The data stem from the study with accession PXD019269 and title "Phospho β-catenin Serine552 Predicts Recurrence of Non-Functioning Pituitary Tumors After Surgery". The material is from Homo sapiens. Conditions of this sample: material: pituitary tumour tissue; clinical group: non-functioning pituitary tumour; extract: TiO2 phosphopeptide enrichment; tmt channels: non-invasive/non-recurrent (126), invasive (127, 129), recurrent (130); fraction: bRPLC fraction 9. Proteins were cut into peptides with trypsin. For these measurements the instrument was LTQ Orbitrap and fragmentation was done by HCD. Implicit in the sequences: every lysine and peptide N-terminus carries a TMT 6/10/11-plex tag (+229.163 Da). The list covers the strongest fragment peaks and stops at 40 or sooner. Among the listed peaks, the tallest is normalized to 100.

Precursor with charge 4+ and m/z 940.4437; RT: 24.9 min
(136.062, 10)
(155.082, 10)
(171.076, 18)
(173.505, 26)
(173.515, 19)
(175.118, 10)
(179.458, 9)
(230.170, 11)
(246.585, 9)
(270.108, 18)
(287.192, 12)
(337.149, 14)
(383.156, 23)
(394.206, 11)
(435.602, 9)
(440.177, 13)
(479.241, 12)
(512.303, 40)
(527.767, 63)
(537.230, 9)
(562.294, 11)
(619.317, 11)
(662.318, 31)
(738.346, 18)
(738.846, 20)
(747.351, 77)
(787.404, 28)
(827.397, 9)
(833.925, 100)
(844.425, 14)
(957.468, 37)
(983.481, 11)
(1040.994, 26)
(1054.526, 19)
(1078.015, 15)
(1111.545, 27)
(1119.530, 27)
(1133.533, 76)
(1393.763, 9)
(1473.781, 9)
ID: GPAGP(+15.99)P(+15.99)GGP(+15.99)GDKGDP(+15.99)GEDGQP(+15.99)GPDGPP(+15.99)GPAGTTGQR
Est. probability: 35%
Runners-up: something else (prob. 65%)
Observed mass: 3757.746 Da
Fragment annotation:
mz,ion
833.925,b14 2+
747.351,y16 2+
1133.533,b20 2+
527.767,y11 2+
512.303,b4
957.468,y10
662.318,y14 2+
787.404,y8
1119.530,b11-H2O
1111.545,y12
1040.994,b18 2+
383.156,internal-P(+15.99)GPD
738.846,y16-H2O 2+ iso1
1054.526,y11
171.076,internal-GP(+15.99)
738.346,y16-H2O 2+
270.108,internal-GPD
844.425,y9
440.177,internal-P(+15.99)GPDG
479.241,y10 2+
287.192,b1
983.481,b17 2+
619.317,y6
230.170,cleaved tag
562.294,y5
394.206,y8 2+
155.082,internal-GP
175.118,y1
827.397,y9-NH3
537.230,internal-P(+15.99)GPDGP